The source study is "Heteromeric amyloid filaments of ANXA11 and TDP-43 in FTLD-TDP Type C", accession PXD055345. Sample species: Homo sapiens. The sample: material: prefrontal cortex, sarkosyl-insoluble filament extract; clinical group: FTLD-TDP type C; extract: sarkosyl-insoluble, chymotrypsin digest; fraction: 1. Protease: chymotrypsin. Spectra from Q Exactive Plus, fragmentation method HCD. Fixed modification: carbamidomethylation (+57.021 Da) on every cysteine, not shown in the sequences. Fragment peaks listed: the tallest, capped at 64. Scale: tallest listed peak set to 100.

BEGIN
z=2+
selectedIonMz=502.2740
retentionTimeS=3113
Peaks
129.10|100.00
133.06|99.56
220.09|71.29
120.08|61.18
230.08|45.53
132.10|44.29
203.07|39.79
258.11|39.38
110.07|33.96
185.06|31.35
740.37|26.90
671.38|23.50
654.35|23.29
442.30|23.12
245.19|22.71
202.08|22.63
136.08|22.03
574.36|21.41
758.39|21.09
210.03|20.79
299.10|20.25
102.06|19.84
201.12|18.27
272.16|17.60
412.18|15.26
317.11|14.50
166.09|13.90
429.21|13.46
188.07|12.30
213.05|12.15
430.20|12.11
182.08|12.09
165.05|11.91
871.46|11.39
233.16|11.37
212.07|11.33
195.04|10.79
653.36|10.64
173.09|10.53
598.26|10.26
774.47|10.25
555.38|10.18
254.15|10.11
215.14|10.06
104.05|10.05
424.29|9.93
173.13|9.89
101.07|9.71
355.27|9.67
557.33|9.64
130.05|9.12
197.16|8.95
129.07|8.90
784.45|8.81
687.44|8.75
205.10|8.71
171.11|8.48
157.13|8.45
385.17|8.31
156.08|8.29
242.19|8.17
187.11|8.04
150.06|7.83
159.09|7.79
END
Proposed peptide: DNSLKIISN (0.99)
Mods: none; Monoisotopic mass: 1002.5346 Da; Matched intensity: 40%; From protein: Glyceraldehyde-3-phosphate dehydrogenase (GAPDH, P04406); Location: 141-149; Species: Homo sapiens; Observed mass: 1002.533 Da; Specificity: one end was not made by the enzyme
What each peak is: 133.06 = y1 +N; 220.09 = y2 +S; 574.36 = y5 +KII; 687.44 = y6 +L; 774.47 = y7 +S; 230.08 = b2 +DN; 317.11 = b3 +S; 430.20 = b4 +L; 671.38 = b6 +KI; 784.45 = b7 +I; 203.07 = y2-NH3; 557.33 = y5-NH3; 212.07 = b2-H2O; 213.05 = b2-NH3; 299.10 = b3-H2O; 412.18 = b4-H2O; 653.36 = b6-H2O; 654.35 = b6-NH3; 202.08 = a2; 355.27 = internal LKI; 442.30 = internal SLKI